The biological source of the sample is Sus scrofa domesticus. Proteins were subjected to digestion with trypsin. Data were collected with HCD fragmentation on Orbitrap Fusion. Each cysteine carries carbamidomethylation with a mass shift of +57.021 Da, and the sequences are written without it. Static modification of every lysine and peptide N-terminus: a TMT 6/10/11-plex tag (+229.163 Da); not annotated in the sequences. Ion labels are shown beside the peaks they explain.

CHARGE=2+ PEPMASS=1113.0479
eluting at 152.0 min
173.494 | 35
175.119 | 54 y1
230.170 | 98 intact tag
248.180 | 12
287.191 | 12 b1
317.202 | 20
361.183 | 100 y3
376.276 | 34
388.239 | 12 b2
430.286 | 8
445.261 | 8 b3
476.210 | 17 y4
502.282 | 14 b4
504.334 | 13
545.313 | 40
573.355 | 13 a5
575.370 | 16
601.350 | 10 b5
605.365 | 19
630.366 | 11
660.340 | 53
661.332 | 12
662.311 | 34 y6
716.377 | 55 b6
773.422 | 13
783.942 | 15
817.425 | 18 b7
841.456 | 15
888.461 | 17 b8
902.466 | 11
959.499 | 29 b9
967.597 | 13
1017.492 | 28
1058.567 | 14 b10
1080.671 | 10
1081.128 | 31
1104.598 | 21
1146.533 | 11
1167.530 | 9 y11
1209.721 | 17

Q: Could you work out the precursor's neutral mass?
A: First m/z − 1.00728, then × 2: 2224.081 Da.

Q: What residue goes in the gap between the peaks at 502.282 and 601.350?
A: Difference 99.068, in line with valine (V) (residue mass 99.068).

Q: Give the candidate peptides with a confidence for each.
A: GTGGVDTAAVGSVFDVSN[Deamidated]ADR (firm)

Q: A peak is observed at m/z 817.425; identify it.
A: m/z 817.425 represents b7, namely the first 7 residues (GTGGVDT), charge 1+.

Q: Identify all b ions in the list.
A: b1, b2, b3, b4, b5, b6, b7, b8, b9 and b10.